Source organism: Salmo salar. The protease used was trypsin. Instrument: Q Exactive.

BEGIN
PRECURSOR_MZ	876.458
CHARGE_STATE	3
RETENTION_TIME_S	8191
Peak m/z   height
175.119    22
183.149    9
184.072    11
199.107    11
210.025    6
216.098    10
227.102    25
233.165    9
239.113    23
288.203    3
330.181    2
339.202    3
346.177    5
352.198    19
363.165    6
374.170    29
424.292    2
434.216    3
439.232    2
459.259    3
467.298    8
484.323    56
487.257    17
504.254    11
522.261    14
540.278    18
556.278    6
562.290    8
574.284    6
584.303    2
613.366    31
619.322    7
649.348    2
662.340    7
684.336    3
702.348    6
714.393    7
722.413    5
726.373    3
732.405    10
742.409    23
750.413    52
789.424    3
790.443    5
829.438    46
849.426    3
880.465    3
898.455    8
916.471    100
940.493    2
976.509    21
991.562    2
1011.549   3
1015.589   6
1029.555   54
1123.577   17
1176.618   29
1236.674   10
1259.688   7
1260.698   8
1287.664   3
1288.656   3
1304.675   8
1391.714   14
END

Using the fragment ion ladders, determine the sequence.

In neutral form, the 3+ precursor at m/z 876.458 has a mass of 2626.352 Da.

y ladder, read from the C-terminal end, beginning with water plus a proton (19.018):
y1 175.119: +156.101 = R
y2 288.203: +113.084 = L/I
y4 484.323: +196.120 = perhaps P + V (order unknown)
y5 613.366: +129.043 = E
y6 742.409: +129.043 = E
y7 829.438: +87.029 = S
y8 916.471: +87.033 = S
y9 1029.555: +113.084 = L/I
y10 1176.618: +147.063 = F
y11 1304.675: +128.057 = Q
y12 1391.714: +87.039 = S
Intact peptide (MH+) less the final y ion: 1235.65 = a gap that this step does not resolve

b series | from N-terminus | start H+ (1.007):
b2 239.113: +238.106 = perhaps H + T (order unknown)
b3 352.198: +113.085 = L/I
b4 439.232: +87.034 = S
b5 540.278: +101.046 = T
b7 750.413: +210.135 = perhaps L/I + P (order unknown)
b9 976.509: +226.096 = perhaps E + P (order unknown)
b10 1123.577: +147.068 = F

Joining the ladders at b 1123.577 and y 1391.714: 113.08 = L/I

So far the sequence reads [238.106 Da]LST[210.135 Da][226.096 Da]FLSQFLSSEE[196.120 Da]LR, with masses in place of the unread parts. Read L as L or I.

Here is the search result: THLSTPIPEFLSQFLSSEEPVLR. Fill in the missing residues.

TH accounts for the 238.106 gap (calc. 238.107).
PI accounts for the 210.135 gap (calc. 210.137).
PE accounts for the 226.096 gap (calc. 226.095).
PV accounts for the 196.120 gap (calc. 196.121).
Its calculated mass is 2626.364 Da, and the precursor gives 2626.352.

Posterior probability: 99%
Peaks accounted for:
ion	m/z
y_1	175.119
y_2	288.203
y_4	484.323
y_5	613.366
y_6	742.409
y_7	829.438
y_8	916.471
y_9	1029.555
y_10	1176.618
y_11	1304.675
y_12	1391.714
b_2	239.113
b_3	352.198
b_4	439.232
b_5	540.278
b_7	750.413
b_9	976.509
b_10	1123.577
b_10++	562.290
b_13++	726.373
y_4-NH3	467.298
y_8-H2O	898.455
y_9-H2O	1011.549
y_11-NH3	1287.664
b_5-H2O	522.261
b_6-H2O	619.322
b_7-H2O	732.405
internal TP	199.107
internal SQ	216.098
internal PE	227.102
internal SQF	363.165
internal PEF	374.170
internal IPEF	487.257
internal PEFLS	574.284
internal PIPEF	584.303
internal PEFLSQ	702.348